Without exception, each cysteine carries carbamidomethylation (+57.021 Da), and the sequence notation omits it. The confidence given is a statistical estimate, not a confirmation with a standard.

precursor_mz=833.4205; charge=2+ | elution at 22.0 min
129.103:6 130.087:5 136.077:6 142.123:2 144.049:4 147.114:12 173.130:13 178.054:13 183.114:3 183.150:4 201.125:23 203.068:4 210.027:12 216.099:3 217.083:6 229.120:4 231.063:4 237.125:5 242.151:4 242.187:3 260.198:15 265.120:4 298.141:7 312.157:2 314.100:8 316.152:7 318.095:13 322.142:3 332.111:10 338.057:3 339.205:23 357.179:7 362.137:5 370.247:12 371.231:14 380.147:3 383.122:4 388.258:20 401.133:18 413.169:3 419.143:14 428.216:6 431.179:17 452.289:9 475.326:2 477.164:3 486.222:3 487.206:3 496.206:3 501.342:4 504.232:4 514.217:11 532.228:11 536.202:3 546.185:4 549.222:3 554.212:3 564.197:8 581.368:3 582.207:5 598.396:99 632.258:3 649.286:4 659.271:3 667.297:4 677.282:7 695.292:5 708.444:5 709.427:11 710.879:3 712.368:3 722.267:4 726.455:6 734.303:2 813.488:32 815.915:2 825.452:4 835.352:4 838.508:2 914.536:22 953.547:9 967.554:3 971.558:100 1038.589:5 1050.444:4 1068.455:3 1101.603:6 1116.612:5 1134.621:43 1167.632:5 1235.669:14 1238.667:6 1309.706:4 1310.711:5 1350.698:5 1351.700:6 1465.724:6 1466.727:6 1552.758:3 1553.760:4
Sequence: LSDDTYGTSQPIQLK
P(correct): 0.99
Modified residues: none
Theoretical neutral mass: 1664.8257 Da
Precursor mass error: +0.4 ppm
Bond coverage: 14 of 14
Neutral mass: 1664.826 Da
Order not shown by the fragments: none
Annotation:
971.558	y9
598.396	y5
1134.621	y10
813.488	y7
201.125	b2
339.205	int(QPI)
914.536	y8
388.258	y3
431.179	b4
260.198	y2
371.231	y3-NH3
1235.669	y11
419.143	int(SDDT)
318.095	int(SDD)
173.130	a2
147.114	y1
370.247	y3-H2O
532.228	b5
709.427	y6-NH3
514.217	b5-H2O
332.111	int(DDT)
953.547	y9-H2O
452.289	int(PIQL)
314.100	int(DDT-H2O)
298.141	b3-H2O
316.152	b3
677.282	b6-H2O
129.103	y1-H2O
136.077	Y immonium
726.455	y6
1466.727	y13 M+1
217.083	int(DT)
1351.700	y12 M+1
1465.724	y13
130.087	y1-NH3
1116.612	y10-H2O
362.137	int(DTY-H2O)
1350.698	y12
237.125	int(TY-CO)
695.292	b6
265.120	int(TY)
203.068	int(SD)
504.232	a5
835.352	b8-H2O
501.342	y4
242.151	int(IQ)
667.297	a6
231.063	int(DD)
1553.760	y14 M+1
1050.444	b10-H2O
322.142	int(TYG)
183.114	b2-H2O
380.147	int(DTY)
1552.758	y14
216.099	int(SQ)
242.187	y2-H2O
413.169	b4-H2O
581.368	y5-NH3
1068.455	b10
734.303	b7-H2O

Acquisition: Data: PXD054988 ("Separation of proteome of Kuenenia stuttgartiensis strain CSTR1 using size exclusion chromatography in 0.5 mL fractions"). The sample under study is from Candidatus Kuenenia stuttgartensis. Conditions of this sample: run type: fraction series; strain: CSTR1; material: cell extract; extract: size exclusion fraction F3 (0.5 mL); fraction: F3. For digestion, trypsin was used. Instrument and fragmentation method: Orbitrap Fusion, HCD.